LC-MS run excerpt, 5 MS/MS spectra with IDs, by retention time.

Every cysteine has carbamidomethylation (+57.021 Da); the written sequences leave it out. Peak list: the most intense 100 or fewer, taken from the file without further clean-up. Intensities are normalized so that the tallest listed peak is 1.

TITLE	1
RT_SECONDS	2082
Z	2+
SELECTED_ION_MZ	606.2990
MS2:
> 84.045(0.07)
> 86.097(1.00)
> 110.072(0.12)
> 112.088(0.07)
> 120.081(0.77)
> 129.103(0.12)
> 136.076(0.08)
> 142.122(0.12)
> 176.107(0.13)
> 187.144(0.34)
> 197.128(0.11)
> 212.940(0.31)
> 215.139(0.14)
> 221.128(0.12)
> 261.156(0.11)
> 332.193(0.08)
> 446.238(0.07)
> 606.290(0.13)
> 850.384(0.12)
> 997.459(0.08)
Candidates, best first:
  ITFTSSENANK: firm
Peak labels: 261.156 = y2 +NK; 332.193 = y3 +A; 446.238 = y4 +N; 850.384 = y8; 997.459 = y9 +F; 215.139 = b2 +IT; 129.103 = y1-H2O; 197.128 = b2-H2O; 187.144 = a2; 84.045 = imm E-H2O; 86.097 = imm L/I; 120.081 = imm F

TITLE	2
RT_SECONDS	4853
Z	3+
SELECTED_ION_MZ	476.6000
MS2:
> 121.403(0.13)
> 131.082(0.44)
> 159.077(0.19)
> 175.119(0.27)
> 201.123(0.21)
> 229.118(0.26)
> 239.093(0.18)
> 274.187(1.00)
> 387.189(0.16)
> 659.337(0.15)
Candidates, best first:
  SAVEVLVANGVDVR: good
Peak labels: 175.119 = y1 +R; 274.187 = y2 +V; 159.077 = b2 +SA; 387.189 = b4 +VE; 131.082 = a2; 201.123 = int VE-CO; 229.118 = int VE

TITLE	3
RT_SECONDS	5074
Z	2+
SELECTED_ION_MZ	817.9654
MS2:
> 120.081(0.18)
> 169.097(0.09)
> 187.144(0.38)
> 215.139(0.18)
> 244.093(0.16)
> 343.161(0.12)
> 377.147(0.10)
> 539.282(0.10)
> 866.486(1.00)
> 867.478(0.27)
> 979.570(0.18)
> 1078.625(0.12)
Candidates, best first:
  TIDQVVLPAAGLRPNA: good
Peak labels: 979.570 = y10; 1078.625 = y11 +V; 215.139 = b2 +TI; 866.486 = b8; 539.282 = b5-H2O; 187.144 = a2; 169.097 = int PA; 244.093 = int DQ; 343.161 = int DQV

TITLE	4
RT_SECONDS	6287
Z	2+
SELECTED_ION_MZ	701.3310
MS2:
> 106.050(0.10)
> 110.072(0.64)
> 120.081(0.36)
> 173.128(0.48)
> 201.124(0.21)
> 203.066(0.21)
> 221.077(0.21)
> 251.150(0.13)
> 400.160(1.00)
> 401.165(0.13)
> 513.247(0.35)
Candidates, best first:
  DFHLPEELSLDS: good
Peak labels: 106.050 = y1 +S; 221.077 = y2 +D; 400.160 = b3 +DFH; 513.247 = b4 +L; 203.066 = y2-H2O; 173.128 = int LS-CO; 201.124 = int LS; 251.150 = int HL; 110.072 = imm H; 120.081 = imm F; 401.165 = b3 M+1

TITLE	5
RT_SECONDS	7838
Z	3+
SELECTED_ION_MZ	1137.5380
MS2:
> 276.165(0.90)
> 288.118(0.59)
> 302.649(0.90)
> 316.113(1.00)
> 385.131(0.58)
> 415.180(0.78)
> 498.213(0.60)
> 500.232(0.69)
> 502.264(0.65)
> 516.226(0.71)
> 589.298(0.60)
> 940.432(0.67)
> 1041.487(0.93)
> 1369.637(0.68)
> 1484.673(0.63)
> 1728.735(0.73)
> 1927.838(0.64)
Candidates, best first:
  LDADTLAAIDEALGDVVEDDAEKTYSTSPETR: good
Peak labels: 276.165 = y2 +TR; 502.264 = y4 +PE; 589.298 = y5 +S; 940.432 = y8 +YST; 1041.487 = y9 +T; 1369.637 = y12 +AEK; 1484.673 = y13 +D; 1728.735 = y15 +ED; 415.180 = b4; 516.226 = b5 +T; 498.213 = b5-H2O; 288.118 = int ADT; 316.113 = int DEA

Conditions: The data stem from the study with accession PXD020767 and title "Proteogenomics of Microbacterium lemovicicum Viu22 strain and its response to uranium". This sample is of Microbacterium sp. LEw-1055 origin. Shotgun proteomics of the bacterium Microbacterium lemovicicum Viu22 exposed to 10 µM uranyl nitrate versus an untreated control, sampled at 30 min, 4 h and 24 h. Proteins were identified against a database derived from the strain's complete genome. Proteins separated by SDS-PAGE, bands sliced and digested with trypsin; peptides analysed by nanoLC-MS/MS on a Q Exactive HF with a 180-min gradient. Digestion was done with trypsin. Instrument = Q Exactive HF.